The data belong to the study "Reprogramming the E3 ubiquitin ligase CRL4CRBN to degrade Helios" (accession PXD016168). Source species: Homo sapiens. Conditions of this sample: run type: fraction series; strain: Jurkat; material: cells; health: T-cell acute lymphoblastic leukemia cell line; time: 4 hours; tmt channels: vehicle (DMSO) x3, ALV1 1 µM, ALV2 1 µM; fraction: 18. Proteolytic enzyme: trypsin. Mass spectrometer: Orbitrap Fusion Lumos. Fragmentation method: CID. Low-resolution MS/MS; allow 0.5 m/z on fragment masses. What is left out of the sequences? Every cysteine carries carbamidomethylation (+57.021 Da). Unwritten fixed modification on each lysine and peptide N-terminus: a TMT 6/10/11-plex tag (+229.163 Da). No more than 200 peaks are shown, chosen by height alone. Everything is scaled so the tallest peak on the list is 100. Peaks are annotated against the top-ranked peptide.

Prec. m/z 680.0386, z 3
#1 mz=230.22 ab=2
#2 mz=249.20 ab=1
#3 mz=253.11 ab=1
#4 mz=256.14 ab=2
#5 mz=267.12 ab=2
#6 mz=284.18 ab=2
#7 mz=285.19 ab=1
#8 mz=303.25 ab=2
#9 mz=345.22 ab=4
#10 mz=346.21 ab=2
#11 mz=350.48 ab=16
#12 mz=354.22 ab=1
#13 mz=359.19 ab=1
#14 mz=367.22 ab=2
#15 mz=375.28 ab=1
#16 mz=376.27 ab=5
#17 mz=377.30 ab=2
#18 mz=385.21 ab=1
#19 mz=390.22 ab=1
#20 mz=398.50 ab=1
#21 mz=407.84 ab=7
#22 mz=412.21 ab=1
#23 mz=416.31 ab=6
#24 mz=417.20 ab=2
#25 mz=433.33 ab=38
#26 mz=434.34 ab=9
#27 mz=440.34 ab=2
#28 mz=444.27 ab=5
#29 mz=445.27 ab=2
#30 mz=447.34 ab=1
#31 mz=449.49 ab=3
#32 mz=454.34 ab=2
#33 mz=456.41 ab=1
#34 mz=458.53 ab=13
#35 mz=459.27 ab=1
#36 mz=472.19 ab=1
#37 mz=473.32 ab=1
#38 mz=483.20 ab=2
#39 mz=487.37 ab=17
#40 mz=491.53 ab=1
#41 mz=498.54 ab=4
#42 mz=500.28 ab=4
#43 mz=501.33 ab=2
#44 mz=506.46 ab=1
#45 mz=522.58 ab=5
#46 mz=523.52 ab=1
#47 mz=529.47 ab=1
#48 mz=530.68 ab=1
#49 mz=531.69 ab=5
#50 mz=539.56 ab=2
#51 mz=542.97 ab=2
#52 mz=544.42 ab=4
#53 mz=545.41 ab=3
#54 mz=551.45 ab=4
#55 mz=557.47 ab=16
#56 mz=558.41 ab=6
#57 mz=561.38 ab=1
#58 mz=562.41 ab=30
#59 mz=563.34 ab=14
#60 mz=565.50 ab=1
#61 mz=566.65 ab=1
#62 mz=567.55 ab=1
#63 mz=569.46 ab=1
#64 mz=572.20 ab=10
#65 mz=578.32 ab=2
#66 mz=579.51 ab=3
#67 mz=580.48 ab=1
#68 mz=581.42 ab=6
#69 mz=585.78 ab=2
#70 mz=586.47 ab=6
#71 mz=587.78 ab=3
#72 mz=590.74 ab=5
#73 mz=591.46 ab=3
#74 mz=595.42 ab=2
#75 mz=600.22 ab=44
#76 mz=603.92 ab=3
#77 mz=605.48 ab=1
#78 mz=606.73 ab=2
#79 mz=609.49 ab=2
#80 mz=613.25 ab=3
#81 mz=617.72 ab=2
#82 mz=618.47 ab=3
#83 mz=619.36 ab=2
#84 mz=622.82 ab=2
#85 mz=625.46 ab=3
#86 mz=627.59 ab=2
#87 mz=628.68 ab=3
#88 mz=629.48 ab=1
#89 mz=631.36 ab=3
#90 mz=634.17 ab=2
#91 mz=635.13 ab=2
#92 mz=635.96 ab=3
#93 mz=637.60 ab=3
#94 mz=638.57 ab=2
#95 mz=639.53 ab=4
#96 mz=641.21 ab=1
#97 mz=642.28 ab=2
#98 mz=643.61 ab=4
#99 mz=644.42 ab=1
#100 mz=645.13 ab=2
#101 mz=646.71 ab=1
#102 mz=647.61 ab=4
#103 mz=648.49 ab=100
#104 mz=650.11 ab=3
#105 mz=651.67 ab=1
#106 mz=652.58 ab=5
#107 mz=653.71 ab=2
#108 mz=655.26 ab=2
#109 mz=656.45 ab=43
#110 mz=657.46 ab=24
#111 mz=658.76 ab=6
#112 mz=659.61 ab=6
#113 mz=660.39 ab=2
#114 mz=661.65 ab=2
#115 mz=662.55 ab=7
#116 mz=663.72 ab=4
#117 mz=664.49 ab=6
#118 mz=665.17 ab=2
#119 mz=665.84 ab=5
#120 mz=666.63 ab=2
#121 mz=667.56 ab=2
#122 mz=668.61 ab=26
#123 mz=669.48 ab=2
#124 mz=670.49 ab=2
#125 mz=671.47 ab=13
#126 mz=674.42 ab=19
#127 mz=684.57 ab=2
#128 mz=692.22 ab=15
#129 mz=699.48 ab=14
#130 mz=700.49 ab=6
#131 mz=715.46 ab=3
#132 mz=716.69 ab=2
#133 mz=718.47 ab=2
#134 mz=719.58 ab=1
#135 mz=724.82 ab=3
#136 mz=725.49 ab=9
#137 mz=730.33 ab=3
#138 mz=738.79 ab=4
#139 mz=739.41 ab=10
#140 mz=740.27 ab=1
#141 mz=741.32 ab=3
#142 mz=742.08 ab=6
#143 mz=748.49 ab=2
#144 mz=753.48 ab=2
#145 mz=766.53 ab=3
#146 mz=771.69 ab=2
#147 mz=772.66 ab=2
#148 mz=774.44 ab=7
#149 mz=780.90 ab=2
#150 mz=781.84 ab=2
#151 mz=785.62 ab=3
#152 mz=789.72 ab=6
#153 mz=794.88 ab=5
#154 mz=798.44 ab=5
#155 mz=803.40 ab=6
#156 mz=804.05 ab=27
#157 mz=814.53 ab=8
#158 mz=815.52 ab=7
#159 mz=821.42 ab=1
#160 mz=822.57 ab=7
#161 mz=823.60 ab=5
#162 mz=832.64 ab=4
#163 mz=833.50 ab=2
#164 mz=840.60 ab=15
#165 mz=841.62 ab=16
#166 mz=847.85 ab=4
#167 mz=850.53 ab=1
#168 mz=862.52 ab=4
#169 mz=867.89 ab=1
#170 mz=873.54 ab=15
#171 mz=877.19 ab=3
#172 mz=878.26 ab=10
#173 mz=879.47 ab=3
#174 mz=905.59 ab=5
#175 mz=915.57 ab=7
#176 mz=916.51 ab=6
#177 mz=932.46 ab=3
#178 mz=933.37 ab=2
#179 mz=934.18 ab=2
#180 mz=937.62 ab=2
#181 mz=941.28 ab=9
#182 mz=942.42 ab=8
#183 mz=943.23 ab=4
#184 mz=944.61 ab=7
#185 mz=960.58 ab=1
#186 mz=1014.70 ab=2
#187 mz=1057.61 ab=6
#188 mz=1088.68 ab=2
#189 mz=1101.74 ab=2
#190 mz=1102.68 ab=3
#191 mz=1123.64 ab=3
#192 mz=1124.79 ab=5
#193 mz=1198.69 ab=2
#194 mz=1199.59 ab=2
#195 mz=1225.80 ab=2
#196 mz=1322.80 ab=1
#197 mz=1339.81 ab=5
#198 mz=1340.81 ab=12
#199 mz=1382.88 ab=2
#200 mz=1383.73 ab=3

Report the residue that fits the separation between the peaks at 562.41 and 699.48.
The difference is 137.07, which corresponds to histidine (H), residue mass 137.06.

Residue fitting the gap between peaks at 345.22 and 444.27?
The difference is 99.05, which corresponds to valine (V), residue mass 99.07.

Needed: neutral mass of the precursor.
The expression (m/z − 1.00728) × 3 evaluates to 2037.094 Da.

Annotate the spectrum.
376.27 -> y1+ | 433.33 -> y2+ | 562.41 -> y3+ | 699.48 -> y4+ | 350.48 -> y4++ | 814.53 -> y5+ | 915.57 -> y6+ | 458.53 -> y6++ | 600.22 -> y8++ | 692.22 -> y10++ | 345.22 -> b1+ | 444.27 -> b2+ | 557.47 -> b3+ | 656.45 -> b4+ | 840.60 -> b6+ | 1123.64 -> b8+ | 1339.81 -> b10+ | 544.42 -> y3-H2O+ | 822.57 -> b6-H2O+ | 725.49 -> a5+ | 674.42 -> parent-H2O+++ | 434.34 -> y2+ isotope | 445.27 -> b2+ isotope | 558.41 -> b3+ isotope | 563.34 -> y3+ isotope | 657.46 -> b4+ isotope | 700.49 -> y4+ isotope | 823.60 -> b6-H2O+ isotope | 916.51 -> y6+ isotope

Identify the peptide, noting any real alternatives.
DVIVPSPWTDHEGK
Probability correct: 99%
Other possibilities: -

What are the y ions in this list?
y1, y2, y3, y4, y5, y6, y8 and y10.

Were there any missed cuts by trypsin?
No, none.

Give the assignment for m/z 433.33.
m/z 433.33 is labelled y2+, which refers to the last 2 residues (GK), charge 1+.